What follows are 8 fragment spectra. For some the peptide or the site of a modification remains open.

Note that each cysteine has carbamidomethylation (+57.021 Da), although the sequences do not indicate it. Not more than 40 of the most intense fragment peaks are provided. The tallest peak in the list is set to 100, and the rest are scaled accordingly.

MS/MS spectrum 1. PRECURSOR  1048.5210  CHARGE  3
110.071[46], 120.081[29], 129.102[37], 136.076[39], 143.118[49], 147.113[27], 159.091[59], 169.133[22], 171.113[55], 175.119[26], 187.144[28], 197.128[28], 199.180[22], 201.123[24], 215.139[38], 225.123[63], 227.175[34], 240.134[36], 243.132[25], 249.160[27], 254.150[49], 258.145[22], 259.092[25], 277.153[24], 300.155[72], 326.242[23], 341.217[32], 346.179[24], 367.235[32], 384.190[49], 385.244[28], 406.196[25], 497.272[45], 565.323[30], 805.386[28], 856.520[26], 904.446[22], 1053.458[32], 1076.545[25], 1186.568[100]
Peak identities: none
Interpretation: no reliable match

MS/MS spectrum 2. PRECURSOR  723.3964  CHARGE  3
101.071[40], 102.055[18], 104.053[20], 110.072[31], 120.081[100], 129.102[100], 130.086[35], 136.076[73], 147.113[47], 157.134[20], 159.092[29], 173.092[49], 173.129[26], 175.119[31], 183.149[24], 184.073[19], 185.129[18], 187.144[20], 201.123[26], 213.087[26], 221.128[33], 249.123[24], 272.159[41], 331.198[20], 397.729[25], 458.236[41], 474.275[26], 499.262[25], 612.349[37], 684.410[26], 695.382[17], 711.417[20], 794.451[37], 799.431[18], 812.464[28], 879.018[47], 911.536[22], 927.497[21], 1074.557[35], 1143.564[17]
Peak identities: y1-H2O 129.102 | Imm-F 120.081 | Imm-Y 136.076 | y1 147.113 | y5-NH3++ 272.159 | b6 612.349 | b8-H2O 794.451 | y1-NH3 130.086 | b8 812.464 | int(VT) 201.123 | int(VT-CO) 173.129 | b8-H2O++ 397.729 | b5 499.262 | b9 911.536 | y3 331.198 | b7 711.417 | Imm-E 102.055 | y10 1143.564
Interpretation: RAAAELVTVLGSFYETKPSK picked at isotope +1
ID confidence: 0.90
Formula: C98H159N25O30
Cleavages seen: 8 of 19
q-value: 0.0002

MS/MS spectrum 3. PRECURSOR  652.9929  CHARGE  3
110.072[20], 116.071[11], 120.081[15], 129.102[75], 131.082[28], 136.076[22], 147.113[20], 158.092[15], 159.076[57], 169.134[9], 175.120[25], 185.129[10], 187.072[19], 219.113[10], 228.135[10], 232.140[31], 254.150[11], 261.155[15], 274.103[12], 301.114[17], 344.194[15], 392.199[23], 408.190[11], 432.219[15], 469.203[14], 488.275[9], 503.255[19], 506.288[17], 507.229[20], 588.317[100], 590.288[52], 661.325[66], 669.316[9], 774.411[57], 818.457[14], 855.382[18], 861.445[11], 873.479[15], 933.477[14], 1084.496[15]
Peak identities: y7 661.325 | y8 774.411 | b2 159.076 | y6 590.288 | y2 232.140 | a2 131.082 | y1 175.120 | b10++ 507.229 | y5 503.255 | int(AD) 187.072 | int(AND) 301.114 | y4 432.219 | b11 1084.496 | y9 873.479 | y1-NH3 158.092 | int(PAAND) 469.203 | b3 274.103 | int(LA) 185.129
Interpretation: SADE(me)KPAANDAVLASAAEGR
ID confidence: 0.50
Other contenders: SADEKPAAND(me)AVLASAAEGR 0.25; SADEK(me)PAANDAVLASAAEGR 0.05
Same sequence; the site is what is uncertain.

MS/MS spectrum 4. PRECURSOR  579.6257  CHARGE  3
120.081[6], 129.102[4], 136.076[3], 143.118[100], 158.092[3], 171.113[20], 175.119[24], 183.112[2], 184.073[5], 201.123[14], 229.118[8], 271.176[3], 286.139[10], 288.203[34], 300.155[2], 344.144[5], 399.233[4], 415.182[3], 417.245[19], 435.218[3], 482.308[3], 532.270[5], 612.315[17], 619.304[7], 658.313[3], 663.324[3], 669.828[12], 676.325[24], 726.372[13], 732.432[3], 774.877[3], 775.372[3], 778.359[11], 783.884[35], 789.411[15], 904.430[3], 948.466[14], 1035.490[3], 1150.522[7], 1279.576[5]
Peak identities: a2 143.118 | y14++ 783.884 | y2 288.203 | y1 175.119 | y6 676.325 | b2 171.113 | y3 417.245 | y11++ 612.315 | y7 789.411 | int(ID-CO) 201.123 | b9 948.466 | y13++ 726.372 | y12++ 669.828 | b3 286.139 | int(ID) 229.118 | y5 619.304 | int(DLD) 344.144 | y4 532.270 | y3-H2O 399.233 | y1-NH3 158.092 | y2-NH3 271.176 | y6-H2O 658.313 | y14-NH3++ 775.372 | int(DLDA) 415.182 | int(ALLD(na)) 435.218 | y14-H2O++ 774.877 | int(LDA) 300.155
Interpretation: GIDLDALLDLGSDELR plus a sodium ion in place of a proton (+21.982 Da), site not determined
ID confidence: 0.90

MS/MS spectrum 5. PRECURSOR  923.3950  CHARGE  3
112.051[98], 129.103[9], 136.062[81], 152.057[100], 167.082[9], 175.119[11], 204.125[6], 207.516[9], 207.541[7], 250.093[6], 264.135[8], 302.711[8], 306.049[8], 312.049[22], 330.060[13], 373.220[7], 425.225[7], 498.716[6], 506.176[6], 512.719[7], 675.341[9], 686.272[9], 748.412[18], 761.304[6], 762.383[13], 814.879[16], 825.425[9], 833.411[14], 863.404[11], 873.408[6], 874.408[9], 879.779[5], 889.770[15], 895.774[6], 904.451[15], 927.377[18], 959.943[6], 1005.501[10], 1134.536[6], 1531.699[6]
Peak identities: y16++ 814.879 | y9 904.451 | y8 833.411 | y7 762.383 | y17++ 863.404 | y1 175.119 | y10 1005.501 | y6 675.341 | b4-H3PO4 425.225 | y3 373.220 | y11 1134.536 | b4-NH3 506.176 | y15 1531.699 | b7-NH3 761.304
Interpretation: QGRT(ph)PTGPS(ph)PPPANDETAASSTNPTR picked at isotope +1
ID confidence: 0.75
Other contenders: QGRT(ph)PT(ph)GPSPPPANDETAASSTNPTR picked at isotope +1 0.10
Same sequence; the site is what is uncertain.

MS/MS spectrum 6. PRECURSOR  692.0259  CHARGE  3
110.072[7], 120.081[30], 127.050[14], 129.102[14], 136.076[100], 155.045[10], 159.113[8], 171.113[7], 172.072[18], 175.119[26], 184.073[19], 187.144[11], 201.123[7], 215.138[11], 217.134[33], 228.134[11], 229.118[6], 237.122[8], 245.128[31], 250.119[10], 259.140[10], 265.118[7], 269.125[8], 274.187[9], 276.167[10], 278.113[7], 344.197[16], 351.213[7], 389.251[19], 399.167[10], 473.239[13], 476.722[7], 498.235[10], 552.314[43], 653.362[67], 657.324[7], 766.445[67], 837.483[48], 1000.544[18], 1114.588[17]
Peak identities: Imm-Y 136.076 | y6 766.445 | y5 653.362 | y7 837.483 | y4 552.314 | int(PF-CO) 217.134 | int(PF) 245.128 | Imm-F 120.081 | y1 175.119 | y3 389.251 | b2 172.072 | y8 1000.544 | y9 1114.588 | int(PFV) 344.197 | int(PFVE) 473.239 | int(LN) 228.134 | int(TL) 215.138 | int(TL-CO) 187.144 | y2 276.167 | int(NY-CO) 250.119 | b5-NH3 498.235 | y2-NH3 259.140 | b2-NH3 155.045 | b4-NH3 399.167 | b3 269.125 | int(TY-CO) 237.122 | int(VE-CO) 201.123 | int(TY) 265.118 | int(NY) 278.113 | int(VE) 229.118
Interpretation: GNPFVETTLNYALTYITR picked at isotope +1
ID confidence: 0.98
Formula: C95H145N23O29
Cleavages seen: 11 of 17
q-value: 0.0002

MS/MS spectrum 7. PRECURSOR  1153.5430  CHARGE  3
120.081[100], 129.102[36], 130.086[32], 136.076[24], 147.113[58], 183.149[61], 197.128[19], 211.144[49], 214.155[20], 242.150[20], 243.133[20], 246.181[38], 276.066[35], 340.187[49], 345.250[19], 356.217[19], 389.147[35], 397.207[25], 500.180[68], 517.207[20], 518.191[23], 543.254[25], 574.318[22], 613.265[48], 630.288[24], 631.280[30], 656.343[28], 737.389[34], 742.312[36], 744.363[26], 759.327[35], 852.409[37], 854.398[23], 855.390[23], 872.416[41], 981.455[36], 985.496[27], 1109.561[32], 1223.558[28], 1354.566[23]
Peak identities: Imm-F 120.081 | b4-NH3 500.180 | int(PL-CO) 183.149 | y1 147.113 | int(PL) 211.144 | int(PLE) 340.187 | b5-NH3 613.265 | b7 872.416 | y2 246.181 | y7 852.409 | b6-NH3 742.312 | y8 981.455 | y1-H2O 129.102 | b6 759.327 | int(LCD) 389.147 | int(CD) 276.066 | y6 737.389 | y1-NH3 130.086 | y10 1223.558 | b8 985.496 | int(PLEG) 397.207 | Imm-Y 136.076 | b5 630.288 | b7-NH3 855.390 | b7-H2O 854.398 | int(CDLE) 518.191 | y5 574.318 | b2 242.150 | a2 214.155 | int(LE) 243.133 | b4 517.207 | int(LEL) 356.217 | y3 345.250
Interpretation: QLCDLELILN(deam)GGFSPLEGFMNQEDYNDVVK
ID confidence: 0.75
Other contenders: QLCDLELILNGGFSPLEGFMNQEDYNDVVK picked at isotope +1 0.10
A deamidated peptide is hard to tell from a heavier isotope of the unmodified one.

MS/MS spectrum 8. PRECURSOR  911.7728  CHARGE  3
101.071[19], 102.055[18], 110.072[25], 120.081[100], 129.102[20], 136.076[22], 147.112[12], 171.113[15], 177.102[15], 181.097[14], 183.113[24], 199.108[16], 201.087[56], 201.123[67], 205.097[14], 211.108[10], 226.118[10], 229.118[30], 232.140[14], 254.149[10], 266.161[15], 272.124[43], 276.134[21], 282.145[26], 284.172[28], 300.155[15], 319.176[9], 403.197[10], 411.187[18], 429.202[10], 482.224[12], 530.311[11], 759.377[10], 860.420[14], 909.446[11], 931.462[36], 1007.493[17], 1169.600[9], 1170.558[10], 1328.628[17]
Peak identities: Imm-F 120.081 | a2 201.123 | int(AE) 201.087 | int(AEA) 272.124 | b2 229.118 | y2 284.172 | b3-H2O 282.145 | Imm-H 110.072 | Imm-Y 136.076 | int(FQ) 276.134 | y1-H2O 129.102 | Imm-Q 101.071 | b4-H2O 411.187 | a1 102.055 | y11 1328.628 | y8 1007.493 | int(PT) 199.108 | int(GF-CO) 177.102 | b3 300.155 | y2-H2O 266.161 | int(VA) 171.113 | y7 860.420 | int(GF) 205.097 | int(PT-H2O) 181.097 | y1 147.112 | b5-H2O 482.224 | y4 530.311 | b2-H2O 211.108 | y9 1170.558 | int(PTFG) 403.197 | y6 759.377 | int(QP) 226.118 | b4 429.202
Interpretation: EVAEAAGFQPTFGVGTYFTNDFVHK picked at isotope +1
ID confidence: 0.90
Formula: C127H178N30O38
Cleavages seen: 11 of 24
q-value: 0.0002

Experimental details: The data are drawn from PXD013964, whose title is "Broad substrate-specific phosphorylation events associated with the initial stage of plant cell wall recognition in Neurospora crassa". Origin (species): Neurospora crassa. Proteins were digested with trypsin. The instrument in this experiment was Q Exactive.